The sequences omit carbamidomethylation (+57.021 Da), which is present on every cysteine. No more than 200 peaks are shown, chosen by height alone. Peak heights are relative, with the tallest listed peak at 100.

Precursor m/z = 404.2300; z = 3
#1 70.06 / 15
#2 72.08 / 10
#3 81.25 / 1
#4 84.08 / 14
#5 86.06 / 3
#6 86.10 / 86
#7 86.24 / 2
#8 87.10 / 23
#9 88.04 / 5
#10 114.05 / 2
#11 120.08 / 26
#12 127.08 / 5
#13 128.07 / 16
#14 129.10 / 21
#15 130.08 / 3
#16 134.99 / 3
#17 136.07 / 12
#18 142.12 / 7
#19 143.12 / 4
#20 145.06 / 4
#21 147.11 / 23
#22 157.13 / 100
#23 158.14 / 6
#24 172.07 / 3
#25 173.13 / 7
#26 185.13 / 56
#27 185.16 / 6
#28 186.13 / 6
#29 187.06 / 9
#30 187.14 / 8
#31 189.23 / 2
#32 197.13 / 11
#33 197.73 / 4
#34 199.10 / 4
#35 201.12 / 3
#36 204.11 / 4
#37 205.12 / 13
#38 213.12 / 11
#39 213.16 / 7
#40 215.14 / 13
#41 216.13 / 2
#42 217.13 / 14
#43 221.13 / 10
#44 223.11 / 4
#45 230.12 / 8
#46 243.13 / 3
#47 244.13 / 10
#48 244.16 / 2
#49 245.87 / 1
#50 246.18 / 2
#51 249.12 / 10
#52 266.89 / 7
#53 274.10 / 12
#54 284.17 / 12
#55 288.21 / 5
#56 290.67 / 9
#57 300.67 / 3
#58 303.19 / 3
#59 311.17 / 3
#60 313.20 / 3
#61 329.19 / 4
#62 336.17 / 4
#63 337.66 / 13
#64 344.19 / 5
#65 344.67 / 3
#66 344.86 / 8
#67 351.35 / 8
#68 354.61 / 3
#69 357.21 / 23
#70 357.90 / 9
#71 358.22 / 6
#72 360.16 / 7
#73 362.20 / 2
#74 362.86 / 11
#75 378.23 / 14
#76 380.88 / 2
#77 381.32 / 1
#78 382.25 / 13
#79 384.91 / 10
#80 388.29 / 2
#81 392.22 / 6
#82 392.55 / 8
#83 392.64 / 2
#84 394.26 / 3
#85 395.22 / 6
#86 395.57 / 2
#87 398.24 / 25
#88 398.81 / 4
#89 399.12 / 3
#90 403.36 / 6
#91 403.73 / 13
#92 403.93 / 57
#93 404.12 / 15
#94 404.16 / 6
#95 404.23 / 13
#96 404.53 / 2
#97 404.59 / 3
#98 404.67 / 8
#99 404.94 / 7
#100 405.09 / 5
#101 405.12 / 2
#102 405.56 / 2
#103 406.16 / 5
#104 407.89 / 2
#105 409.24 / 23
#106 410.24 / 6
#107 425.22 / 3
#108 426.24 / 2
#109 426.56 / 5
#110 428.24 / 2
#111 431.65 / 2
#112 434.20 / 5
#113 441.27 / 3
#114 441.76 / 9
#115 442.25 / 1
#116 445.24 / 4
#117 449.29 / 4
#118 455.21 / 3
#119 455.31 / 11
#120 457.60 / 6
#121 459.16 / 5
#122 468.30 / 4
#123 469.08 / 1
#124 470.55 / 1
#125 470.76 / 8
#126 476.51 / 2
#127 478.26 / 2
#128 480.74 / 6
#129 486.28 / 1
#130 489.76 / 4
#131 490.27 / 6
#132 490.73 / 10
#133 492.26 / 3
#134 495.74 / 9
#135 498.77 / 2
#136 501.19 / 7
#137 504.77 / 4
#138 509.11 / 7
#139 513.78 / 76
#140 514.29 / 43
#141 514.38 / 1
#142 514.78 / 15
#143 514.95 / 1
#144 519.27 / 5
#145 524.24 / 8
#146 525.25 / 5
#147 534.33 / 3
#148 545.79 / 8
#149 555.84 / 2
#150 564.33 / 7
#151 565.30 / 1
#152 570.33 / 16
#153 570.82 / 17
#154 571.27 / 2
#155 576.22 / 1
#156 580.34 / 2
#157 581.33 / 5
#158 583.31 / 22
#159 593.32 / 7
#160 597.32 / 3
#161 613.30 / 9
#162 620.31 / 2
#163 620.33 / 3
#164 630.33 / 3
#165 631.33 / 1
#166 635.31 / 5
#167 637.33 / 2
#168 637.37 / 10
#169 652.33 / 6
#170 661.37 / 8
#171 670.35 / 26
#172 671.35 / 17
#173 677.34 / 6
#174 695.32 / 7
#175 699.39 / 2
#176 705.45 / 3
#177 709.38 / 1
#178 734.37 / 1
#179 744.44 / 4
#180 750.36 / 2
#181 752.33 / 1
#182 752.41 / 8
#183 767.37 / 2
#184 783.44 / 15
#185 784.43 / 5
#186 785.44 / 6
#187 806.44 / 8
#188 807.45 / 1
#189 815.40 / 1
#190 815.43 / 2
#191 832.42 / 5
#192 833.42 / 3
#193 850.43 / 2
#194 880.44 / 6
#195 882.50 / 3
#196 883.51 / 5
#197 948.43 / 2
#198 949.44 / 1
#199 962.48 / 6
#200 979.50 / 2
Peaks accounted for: 157.13 is a2, 86.10 is Imm-L/I, 513.78 is y10 2+, 185.13 is b2, 514.29 is y10 2+ iso1, 670.35 is y6, 147.11 is y1, 357.21 is internal-LSGV, 583.31 is y5, 129.10 is y1-H2O, 570.33 is y11 2+, 783.44 is y7, 84.08 is Imm-K-NH3, 404.23 is p 3+, 284.17 is y2, 72.08 is Imm-V, 441.76 is y8 2+, 358.22 is internal-LSGV iso1, 158.14 is a2 iso1, 392.22 is y7 2+, 410.24 is b5-H2O, 652.33 is y6-H2O, 329.19 is b4, 882.50 is y8, 311.17 is b4-H2O, 130.08 is y1-NH3, 428.24 is b5, 244.16 is a3, 565.30 is y5-H2O
Interpretation: ALSGVISDALHK - confident, 99%
Chemical formula: C53H91N15O17 | Stretches of unproven order: S3-G4, D8-L10

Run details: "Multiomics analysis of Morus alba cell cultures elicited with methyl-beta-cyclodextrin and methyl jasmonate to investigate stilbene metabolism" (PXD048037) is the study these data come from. Sample species: Morus alba. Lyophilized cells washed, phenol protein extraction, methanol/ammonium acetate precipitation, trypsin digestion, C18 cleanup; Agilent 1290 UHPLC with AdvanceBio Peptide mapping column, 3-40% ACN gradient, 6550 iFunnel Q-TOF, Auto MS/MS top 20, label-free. The sample: material: suspension culture cells; extract: total protein, phenol extraction, tryptic digest; time: 24 h. Protein digestion was performed with trypsin. Mass spectrometer 6550 iFunnel Q-TOF LC/MS, fragmentation CID.